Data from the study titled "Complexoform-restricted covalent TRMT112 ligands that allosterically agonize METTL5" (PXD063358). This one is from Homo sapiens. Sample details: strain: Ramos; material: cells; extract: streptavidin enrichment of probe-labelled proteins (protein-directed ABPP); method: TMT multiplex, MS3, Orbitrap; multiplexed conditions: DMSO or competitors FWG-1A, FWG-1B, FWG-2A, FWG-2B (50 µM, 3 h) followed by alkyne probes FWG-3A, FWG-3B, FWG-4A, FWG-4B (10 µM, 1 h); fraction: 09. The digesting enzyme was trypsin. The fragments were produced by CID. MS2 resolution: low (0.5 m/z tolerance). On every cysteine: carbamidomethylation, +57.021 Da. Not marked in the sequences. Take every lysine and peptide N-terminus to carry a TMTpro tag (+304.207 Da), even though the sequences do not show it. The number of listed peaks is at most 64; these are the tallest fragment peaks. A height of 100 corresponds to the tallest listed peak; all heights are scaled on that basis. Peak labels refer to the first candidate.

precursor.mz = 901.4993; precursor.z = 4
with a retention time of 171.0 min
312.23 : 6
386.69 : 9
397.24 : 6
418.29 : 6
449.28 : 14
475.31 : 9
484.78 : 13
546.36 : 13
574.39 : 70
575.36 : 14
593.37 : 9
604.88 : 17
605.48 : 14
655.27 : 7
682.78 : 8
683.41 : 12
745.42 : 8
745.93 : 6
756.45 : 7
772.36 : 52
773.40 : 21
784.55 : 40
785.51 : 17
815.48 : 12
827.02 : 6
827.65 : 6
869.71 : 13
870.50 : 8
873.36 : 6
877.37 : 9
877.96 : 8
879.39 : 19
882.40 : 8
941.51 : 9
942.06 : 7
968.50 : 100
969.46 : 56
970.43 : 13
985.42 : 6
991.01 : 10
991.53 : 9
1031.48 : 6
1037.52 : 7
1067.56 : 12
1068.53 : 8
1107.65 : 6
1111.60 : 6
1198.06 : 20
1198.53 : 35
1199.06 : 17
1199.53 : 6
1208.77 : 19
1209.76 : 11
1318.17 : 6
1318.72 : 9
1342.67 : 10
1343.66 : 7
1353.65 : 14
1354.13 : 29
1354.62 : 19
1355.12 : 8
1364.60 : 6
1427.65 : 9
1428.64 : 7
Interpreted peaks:
y6	772.36
y6²⁺	386.69
y8 +PV	968.50
y8²⁺	484.78
y9 +V	1067.56
y12 +PAE	1364.60
y12²⁺	682.78
y22²⁺	1198.53
y25²⁺ +PLT	1354.13
b2 +LG	475.31
b3 +V	574.39
b5 +PL	784.55
b6²⁺ +L	449.28
b8 +PL	1107.65
b9 +T	1208.77
b9²⁺	604.88
b13²⁺	827.02
b16²⁺ +TGA	941.51
b17²⁺ +V	991.01
b23²⁺	1318.72
y4 or a3	546.36
b3 13C	575.36
y6 13C	773.40
b5 13C	785.51
y8 13C	969.46
y9 13C	1068.53
b9 13C	1209.76
Candidate: LGVPLLPLTPAIYTGAVEEPAEVPVPEQGWR, very likely, 90%
Modifications: only the fixed ones
Molecular formula: C162[13C]7H265N37[15N]2O47
Explained intensity: 64%
Backbone bonds with an ion: 13 of 30
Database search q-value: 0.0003
Source protein: Malonate--CoA ligase ACSF3, mitochondrial (ACSF3, Q4G176)
Protein positions: 163-193
Organism: Homo sapiens
Precursor neutral mass: 3601.968 Da
Residues whose order the peaks leave open: L1-G2, P4-L5, P7-L8, P10-Y13, T14-A16, P20-E22, P24-V25, P26-R31